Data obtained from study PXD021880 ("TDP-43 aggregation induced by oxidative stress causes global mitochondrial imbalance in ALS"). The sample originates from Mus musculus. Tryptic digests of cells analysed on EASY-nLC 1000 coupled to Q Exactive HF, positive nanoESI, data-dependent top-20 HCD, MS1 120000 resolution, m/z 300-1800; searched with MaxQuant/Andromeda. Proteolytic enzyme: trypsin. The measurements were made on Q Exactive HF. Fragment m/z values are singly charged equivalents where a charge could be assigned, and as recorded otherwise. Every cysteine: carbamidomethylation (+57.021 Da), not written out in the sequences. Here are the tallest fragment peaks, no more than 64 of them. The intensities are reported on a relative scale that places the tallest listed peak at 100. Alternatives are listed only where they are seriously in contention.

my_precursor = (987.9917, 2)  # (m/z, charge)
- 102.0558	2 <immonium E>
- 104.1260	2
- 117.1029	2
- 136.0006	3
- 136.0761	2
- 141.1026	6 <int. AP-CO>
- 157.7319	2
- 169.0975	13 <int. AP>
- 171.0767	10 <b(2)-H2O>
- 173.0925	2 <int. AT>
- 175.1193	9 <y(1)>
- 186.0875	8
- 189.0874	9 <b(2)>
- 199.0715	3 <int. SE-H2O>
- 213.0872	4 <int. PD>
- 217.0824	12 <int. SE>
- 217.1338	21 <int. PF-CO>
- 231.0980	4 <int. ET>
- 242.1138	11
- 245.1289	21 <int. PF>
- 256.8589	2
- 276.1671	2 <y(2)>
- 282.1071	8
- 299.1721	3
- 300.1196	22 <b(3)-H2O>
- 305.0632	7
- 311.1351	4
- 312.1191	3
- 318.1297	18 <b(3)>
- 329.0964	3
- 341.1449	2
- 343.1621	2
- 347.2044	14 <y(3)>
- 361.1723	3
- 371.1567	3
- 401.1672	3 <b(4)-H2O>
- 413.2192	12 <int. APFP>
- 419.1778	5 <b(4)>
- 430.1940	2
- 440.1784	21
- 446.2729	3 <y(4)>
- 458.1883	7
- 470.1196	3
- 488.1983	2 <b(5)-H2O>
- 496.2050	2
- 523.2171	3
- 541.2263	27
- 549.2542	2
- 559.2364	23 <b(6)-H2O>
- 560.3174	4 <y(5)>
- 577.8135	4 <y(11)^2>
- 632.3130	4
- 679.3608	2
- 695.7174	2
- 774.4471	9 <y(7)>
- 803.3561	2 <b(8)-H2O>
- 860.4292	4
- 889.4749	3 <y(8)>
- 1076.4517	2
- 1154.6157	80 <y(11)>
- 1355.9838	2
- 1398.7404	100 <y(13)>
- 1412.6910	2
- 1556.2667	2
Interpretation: TSETSAPFPAPDTINVATR, probability 99%
Modified residues: none
Elemental formula: C85H135N23O31
Precursor error: -0.3 ppm
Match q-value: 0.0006
Taxon: Mus musculus
Observed mass: 1973.969 Da